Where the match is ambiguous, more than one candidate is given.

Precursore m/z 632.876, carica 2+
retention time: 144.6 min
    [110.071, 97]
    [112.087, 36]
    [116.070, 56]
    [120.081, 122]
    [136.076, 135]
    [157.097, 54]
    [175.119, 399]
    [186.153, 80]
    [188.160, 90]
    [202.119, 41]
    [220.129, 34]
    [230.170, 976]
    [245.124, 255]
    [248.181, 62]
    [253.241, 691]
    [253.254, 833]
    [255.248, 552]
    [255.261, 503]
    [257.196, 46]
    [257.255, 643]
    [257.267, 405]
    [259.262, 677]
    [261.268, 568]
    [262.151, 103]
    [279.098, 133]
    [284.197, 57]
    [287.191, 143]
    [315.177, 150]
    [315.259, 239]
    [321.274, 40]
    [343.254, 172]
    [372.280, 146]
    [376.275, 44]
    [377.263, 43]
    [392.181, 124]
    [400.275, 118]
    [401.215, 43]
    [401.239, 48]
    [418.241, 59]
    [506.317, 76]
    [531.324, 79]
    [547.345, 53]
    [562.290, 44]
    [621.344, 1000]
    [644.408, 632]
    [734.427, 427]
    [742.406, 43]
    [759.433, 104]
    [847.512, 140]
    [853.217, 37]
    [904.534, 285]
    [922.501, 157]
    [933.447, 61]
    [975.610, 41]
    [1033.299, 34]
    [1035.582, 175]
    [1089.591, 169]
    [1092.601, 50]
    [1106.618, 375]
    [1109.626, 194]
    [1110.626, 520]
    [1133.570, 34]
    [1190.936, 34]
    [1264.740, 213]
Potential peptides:
  [TMT6plex]-LYDILGVSR (confidence 0.99)
PTMs: a TMT 6/10/11-plex tag on the N-terminus
Monoisotopic mass: 1263.7390 Da
Matched intensity: 41%
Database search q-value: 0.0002
From protein: DnaJ homolog subfamily A member 2 (MGAL_10B049415, A0A8B6CJG7)
Species: Mytilus galloprovincialis
Measured neutral mass: 1263.737 Da
Order taken from the database: none
Fragment ions:
621.344,b3
230.170,intact tag
644.408,y6
734.427,b4
175.119,y1
904.534,b6
245.124,y2-NH3
315.259,a1
1264.740,parent
343.254,b1
922.501,y8
847.512,b5
136.076,Imm-Y
392.181,internal-YDI
759.433,y7
262.151,y2
531.324,y5
506.317,b2
418.241,y4
284.197,internal-ILG
742.406,y7-NH3
401.215,y4-NH3
112.087,Imm-R-NH3

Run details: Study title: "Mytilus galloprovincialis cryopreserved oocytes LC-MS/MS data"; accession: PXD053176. Source species: Mytilus galloprovincialis. The digesting enzyme was trypsin. Source instrument: LTQ Orbitrap Elite.